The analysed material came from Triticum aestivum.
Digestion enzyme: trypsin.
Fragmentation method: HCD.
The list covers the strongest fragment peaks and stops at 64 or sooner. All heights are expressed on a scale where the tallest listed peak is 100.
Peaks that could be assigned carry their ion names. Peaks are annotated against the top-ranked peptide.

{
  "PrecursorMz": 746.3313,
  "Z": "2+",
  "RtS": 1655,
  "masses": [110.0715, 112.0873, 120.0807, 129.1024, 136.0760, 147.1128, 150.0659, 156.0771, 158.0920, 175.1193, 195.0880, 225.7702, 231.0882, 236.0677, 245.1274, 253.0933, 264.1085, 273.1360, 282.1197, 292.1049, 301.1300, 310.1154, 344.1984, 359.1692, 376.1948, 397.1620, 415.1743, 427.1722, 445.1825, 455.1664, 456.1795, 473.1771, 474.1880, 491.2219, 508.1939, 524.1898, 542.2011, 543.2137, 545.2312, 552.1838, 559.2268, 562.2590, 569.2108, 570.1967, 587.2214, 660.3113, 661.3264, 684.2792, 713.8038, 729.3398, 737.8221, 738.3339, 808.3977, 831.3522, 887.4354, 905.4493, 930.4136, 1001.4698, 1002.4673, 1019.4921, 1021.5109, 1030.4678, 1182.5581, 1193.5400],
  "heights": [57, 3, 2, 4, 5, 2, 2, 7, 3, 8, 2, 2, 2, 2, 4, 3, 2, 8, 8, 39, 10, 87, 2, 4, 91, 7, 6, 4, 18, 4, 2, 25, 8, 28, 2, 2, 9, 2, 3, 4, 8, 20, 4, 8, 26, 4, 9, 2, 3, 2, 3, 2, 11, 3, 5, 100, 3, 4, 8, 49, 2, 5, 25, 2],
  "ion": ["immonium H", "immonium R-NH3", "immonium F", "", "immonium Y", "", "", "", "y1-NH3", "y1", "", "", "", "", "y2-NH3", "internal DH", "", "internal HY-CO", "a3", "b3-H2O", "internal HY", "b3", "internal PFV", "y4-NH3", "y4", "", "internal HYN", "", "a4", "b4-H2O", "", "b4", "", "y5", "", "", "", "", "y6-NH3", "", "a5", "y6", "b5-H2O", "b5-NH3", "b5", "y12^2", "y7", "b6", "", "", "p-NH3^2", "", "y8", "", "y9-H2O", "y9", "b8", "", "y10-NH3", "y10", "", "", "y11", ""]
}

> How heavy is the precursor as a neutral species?
Neutral mass = 2 × (m/z − 1.00728) = 1490.648 Da.

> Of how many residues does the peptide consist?
14 residues in total.

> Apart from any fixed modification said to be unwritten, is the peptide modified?
No, there is none to report.

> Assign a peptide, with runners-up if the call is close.
GDHYNPFVADGGSR - 0.99

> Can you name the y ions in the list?
y1, y4, y5, y6, y7, y8, y9, y10, y11 and y12.